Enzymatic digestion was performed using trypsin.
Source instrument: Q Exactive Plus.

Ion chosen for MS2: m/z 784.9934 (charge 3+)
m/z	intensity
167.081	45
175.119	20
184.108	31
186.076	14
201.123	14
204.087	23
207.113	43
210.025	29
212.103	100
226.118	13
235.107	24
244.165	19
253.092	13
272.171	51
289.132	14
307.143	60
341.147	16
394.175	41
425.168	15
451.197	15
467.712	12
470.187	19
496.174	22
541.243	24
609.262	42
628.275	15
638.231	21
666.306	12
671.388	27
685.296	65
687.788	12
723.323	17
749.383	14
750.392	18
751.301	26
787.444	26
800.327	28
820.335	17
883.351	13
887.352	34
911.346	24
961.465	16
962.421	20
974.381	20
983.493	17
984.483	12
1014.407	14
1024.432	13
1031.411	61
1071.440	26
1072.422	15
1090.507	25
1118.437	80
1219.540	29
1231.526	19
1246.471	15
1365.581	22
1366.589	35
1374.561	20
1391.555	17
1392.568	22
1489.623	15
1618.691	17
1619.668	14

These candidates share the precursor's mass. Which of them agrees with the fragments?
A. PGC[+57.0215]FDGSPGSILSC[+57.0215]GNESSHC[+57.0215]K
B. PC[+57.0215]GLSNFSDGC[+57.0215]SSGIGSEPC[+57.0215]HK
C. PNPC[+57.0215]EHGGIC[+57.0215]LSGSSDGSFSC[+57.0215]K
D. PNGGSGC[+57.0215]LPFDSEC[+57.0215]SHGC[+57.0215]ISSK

C, i.e. PNPC[+57.0215]EHGGIC[+57.0215]LSGSSDGSFSC[+57.0215]K. The b and y ions that match come to 1 for A, 0 for B, 17 for C and 3 for D.

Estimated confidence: near certain, 99%
Peak labels: 212.103 (b(2)) | 1118.437 (y(11)) | 685.296 (y(6)) | 1031.411 (y(10)) | 307.143 (y(2)) | 207.113 (internal SF-CO) | 609.262 (b(11)-H2O++) | 394.175 (y(3)) | 887.352 (y(8)) | 184.108 (a(2)) | 800.327 (y(7)) | 1071.440 (y(20)++) | 541.243 (y(4)) | 235.107 (internal SF) | 1392.568 (y(13) 13C) | 638.231 (internal PC[+57.0215]EHGG) | 974.381 (y(9)) | 962.421 (b(9)) | 1231.526 (y(12)) | 1618.691 (y(16)) | 1391.555 (y(13)) | 628.275 (y(5)) | 425.168 (b(8)++) | 289.132 (y(2)-H2O) | 201.123 (internal LS)